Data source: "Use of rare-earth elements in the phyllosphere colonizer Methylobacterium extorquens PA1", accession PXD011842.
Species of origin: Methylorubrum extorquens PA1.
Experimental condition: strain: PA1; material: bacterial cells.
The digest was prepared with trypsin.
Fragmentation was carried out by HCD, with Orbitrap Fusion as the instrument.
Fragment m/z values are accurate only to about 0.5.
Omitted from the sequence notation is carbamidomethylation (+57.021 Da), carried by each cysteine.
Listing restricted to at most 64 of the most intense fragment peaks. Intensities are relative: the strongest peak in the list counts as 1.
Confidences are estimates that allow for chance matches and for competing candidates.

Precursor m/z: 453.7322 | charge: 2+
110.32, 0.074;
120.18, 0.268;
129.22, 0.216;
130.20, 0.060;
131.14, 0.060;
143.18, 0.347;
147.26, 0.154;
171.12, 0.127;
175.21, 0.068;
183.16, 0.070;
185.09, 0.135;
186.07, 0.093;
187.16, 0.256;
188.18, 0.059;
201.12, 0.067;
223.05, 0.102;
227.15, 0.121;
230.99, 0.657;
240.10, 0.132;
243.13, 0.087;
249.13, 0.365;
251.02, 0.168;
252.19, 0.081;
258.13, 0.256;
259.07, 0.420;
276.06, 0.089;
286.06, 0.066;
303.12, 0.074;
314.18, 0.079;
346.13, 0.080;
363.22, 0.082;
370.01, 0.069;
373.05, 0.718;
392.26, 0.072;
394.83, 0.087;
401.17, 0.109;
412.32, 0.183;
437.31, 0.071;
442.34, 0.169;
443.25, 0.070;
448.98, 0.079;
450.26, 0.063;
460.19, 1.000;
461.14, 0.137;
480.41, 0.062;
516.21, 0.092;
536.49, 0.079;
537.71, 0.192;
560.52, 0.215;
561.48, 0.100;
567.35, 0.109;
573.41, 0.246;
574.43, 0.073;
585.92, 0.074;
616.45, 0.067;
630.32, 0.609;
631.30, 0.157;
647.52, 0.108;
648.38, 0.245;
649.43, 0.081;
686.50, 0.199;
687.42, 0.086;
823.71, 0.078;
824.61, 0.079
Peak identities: y1 (147.26), y2 (276.06), y3 (373.05), y4 (460.19), y4²⁺ (230.99), y5 (573.41), y6 (630.32), y2-H2O (258.13), b2-H2O (259.07), b5-H2O (516.21), a2 (249.13), Imm-F (120.18), y4+i (461.14), y5+i (574.43)
First choice: EFGLSPEK [99%]
Mods: none | Molecular formula: C41H63N9O14 | Calculated mass: 905.4494 Da | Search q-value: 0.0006 | Protein's organism: Methylorubrum extorquens | Neutral mass: 905.450 Da